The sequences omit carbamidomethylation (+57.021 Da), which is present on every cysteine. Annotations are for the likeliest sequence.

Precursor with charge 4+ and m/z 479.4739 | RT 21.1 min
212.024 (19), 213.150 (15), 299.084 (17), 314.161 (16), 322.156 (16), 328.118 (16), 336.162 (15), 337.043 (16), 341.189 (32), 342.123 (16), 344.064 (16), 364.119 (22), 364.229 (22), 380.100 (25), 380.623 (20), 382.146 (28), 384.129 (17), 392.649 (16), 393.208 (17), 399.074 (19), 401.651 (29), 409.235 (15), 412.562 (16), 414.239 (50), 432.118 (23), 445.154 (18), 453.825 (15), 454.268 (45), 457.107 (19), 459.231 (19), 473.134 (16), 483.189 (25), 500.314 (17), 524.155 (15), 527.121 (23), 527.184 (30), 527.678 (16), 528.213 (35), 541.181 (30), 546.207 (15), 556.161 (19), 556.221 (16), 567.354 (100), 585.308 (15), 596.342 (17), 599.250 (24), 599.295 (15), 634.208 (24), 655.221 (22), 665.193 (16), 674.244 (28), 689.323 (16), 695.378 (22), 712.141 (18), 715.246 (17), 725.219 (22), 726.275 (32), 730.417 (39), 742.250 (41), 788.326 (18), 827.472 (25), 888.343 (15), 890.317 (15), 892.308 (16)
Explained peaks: 341.189 (y3+ +HGK), 454.268 (y4+ +L), 567.354 (y5+ +L), 730.417 (y6+ +Y), 827.472 (y7+ +P), 414.239 (y7++), 742.250 (b6+), 473.134 (b4-NH3+), 725.219 (b6-NH3+), 364.229 (internal-LLH), 528.213 (internal-QHDF)
Top candidate: SNCQHDFQAPYLLHGK
Estimated probability: 0.90
Formula: C84H123N25O25S
Calculated monoisotopic mass: 1913.8843 Da
Mass error: -9.3 ppm
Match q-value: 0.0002
Neutral mass: 1913.866 Da
Termini: one end was not made by the enzyme
Order taken from the database: S1-D6, F7-A9, H14-K16

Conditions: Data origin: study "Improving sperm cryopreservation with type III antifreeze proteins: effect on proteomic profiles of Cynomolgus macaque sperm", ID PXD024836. Sample details: organism: Macaca fascicularis; material: sperm. The digestion used trypsin. Acquisition instrument: timsTOF Pro.